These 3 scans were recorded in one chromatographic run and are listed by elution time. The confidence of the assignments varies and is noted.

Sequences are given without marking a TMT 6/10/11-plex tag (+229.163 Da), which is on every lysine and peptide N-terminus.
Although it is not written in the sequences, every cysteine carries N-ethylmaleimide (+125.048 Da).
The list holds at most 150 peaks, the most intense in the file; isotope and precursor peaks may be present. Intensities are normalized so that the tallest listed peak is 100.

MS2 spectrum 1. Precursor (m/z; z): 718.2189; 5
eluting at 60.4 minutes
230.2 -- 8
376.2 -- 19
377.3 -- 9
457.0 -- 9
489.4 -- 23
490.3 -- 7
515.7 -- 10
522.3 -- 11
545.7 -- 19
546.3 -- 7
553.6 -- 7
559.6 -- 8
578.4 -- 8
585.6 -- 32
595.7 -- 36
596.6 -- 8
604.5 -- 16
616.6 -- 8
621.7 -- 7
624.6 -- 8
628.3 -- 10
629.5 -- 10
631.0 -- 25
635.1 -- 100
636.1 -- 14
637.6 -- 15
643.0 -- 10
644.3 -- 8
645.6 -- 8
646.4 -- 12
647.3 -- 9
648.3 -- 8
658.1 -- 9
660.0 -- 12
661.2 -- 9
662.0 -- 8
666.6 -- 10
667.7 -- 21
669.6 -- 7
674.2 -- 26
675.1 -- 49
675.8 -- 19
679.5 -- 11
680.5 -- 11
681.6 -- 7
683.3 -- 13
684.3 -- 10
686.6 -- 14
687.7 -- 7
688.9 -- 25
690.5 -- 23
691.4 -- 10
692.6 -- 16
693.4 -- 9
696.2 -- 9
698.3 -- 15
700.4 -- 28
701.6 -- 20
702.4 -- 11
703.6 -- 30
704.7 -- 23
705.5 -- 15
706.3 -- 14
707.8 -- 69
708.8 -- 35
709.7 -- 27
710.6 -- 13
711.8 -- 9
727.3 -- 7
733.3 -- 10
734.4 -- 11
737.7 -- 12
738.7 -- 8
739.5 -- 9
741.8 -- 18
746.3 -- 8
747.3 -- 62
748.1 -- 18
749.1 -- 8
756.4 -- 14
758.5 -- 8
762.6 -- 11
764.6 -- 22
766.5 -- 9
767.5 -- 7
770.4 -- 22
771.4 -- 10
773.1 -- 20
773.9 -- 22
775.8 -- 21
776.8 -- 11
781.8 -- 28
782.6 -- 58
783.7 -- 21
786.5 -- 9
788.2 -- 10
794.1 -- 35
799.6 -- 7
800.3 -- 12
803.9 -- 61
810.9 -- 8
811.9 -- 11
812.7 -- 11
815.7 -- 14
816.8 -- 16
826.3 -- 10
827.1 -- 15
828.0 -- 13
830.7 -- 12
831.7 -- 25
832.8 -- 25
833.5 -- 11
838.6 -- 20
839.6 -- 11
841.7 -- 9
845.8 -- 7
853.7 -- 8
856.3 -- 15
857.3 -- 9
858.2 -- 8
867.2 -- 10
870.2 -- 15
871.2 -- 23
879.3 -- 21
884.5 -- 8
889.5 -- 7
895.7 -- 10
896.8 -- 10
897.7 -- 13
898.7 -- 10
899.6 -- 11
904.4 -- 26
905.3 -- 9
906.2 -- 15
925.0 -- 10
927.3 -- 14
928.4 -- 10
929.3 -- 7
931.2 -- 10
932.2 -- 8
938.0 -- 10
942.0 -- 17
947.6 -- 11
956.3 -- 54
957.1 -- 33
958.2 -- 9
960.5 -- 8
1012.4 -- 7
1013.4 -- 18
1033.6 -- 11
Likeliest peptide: GPLTDVKVPSAESGGGLQSSAVKEDLK picked at isotope +1 (98%)
Cleavages seen: 9 of 26; Protein: MICOS complex subunit Mic25 (Chchd6, Q91VN4); Protein positions: 100-126; Order not fixed by the main ion series: G1-K7, P9-G14, L17-A21, V22-K23
Peak identities:
b8 2+: 635.1
b16 2+: 956.3
y6 2+: 595.7
b7 2+: 585.6
y2: 489.4
y1: 376.2
y3: 604.5
y4: 733.3
y13 2+: 895.7
y2 13C: 490.3

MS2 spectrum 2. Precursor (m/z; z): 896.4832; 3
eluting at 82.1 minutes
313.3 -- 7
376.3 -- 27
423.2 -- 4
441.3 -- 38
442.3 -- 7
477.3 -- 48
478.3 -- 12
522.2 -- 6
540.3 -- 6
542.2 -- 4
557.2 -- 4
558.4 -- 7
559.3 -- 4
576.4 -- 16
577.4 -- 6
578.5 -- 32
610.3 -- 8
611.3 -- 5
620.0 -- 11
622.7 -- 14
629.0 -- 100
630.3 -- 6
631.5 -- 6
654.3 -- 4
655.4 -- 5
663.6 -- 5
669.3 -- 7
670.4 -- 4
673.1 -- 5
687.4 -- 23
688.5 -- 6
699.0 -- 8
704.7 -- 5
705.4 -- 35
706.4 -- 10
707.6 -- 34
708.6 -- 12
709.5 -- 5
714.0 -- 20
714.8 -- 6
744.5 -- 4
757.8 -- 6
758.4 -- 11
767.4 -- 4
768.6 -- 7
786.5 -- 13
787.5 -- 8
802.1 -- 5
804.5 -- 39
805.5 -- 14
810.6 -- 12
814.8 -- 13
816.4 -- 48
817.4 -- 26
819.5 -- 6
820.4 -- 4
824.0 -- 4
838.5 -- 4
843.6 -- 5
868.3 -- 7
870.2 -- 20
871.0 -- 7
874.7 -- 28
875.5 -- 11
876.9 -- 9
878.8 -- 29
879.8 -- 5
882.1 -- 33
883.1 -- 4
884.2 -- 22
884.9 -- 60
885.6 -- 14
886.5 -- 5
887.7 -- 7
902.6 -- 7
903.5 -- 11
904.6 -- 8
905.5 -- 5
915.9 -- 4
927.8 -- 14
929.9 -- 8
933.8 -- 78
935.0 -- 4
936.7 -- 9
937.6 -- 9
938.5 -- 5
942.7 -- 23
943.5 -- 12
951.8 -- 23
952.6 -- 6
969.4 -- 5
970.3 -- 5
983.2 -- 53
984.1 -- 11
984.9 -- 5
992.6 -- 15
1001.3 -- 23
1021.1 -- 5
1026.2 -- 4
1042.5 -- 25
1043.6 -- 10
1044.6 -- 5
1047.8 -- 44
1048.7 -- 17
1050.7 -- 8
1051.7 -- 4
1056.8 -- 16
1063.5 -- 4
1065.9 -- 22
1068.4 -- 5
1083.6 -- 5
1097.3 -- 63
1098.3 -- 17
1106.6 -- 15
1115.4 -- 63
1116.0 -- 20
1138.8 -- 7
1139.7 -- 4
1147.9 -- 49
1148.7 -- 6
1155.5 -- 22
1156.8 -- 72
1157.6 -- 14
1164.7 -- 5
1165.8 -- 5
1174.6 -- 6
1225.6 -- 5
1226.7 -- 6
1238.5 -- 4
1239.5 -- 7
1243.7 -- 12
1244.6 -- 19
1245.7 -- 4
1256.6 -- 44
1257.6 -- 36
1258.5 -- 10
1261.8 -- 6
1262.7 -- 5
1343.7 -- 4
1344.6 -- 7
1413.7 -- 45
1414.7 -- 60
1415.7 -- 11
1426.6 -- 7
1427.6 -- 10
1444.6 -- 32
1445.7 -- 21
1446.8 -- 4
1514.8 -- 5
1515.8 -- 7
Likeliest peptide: no peptide assigned

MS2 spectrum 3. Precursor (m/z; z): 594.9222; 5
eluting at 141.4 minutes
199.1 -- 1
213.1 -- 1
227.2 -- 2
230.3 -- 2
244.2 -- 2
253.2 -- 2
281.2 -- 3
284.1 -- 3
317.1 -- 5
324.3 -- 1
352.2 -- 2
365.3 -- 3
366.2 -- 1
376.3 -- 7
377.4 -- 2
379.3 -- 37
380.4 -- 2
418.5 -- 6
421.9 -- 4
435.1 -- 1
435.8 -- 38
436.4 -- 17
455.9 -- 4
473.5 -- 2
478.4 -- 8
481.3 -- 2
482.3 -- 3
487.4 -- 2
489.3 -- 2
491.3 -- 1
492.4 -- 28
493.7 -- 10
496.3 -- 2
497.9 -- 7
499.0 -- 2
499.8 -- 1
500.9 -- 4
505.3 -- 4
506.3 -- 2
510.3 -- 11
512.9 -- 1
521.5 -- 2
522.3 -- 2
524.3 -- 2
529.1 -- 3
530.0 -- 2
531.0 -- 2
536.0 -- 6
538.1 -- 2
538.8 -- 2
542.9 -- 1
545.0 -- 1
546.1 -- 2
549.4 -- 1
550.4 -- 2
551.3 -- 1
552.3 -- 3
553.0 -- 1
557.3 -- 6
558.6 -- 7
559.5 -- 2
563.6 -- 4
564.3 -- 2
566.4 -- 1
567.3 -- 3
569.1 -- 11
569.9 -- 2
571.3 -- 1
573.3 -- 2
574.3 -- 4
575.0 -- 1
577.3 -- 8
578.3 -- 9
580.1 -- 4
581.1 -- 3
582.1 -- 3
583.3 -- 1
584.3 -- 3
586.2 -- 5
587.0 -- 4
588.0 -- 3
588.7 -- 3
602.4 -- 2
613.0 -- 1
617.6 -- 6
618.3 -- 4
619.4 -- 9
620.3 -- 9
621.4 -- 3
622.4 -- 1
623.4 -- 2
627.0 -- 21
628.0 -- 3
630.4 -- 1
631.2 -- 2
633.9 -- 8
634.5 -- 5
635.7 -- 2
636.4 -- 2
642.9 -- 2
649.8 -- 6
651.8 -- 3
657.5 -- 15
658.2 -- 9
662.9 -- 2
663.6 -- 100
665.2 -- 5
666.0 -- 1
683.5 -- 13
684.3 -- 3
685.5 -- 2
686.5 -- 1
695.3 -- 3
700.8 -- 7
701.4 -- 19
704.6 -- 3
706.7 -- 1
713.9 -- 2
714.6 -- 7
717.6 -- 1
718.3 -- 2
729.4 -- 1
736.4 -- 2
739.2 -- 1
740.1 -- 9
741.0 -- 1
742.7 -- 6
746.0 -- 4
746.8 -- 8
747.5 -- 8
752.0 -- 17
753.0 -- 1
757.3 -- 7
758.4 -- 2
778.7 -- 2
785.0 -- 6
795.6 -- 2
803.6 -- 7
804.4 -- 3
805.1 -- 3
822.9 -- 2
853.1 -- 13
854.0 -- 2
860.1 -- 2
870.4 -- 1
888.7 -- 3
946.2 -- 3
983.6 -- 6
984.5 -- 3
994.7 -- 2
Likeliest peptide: NFEHLIPDAPELIHDFLVNEK plus a sodium ion in place of a proton (+21.982 Da), site not determined (90%)
Protein: Coatomer subunit beta (Copb1, Q9JIF7); Protein positions: 165-185
Peak identities:
y15 3+: 663.6
b5 2+: 435.8
b4 2+: 379.3
b6 2+: 492.4
y8 2+: 627.0
y4-NH3 or y16 3+: 701.4
b17 3+: 752.0
y12 2+: 853.1
y9 2+: 683.5
y12 3+: 569.1
y3: 619.4
y10 2+: 740.1
b9 2+: 633.9
b11 2+: 746.8
b4: 757.3
y1: 376.3
b6: 983.6
y2: 505.3
b6 13C: 984.5
b4 13C: 758.4
y1 13C: 377.4

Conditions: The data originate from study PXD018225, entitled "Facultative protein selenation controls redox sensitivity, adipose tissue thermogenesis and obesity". Taxon: Mus musculus. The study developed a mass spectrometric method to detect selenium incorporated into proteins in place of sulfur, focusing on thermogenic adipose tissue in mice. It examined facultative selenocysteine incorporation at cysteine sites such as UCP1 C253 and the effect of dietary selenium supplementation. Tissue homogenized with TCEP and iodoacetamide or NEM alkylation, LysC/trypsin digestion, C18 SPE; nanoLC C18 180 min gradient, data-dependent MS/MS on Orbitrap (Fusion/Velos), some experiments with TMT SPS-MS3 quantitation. Protein digestion was performed with trypsin. Instrument: LTQ Orbitrap Velos (fragmentation by CID). Fragment masses are of low resolution, good to about 0.5 m/z.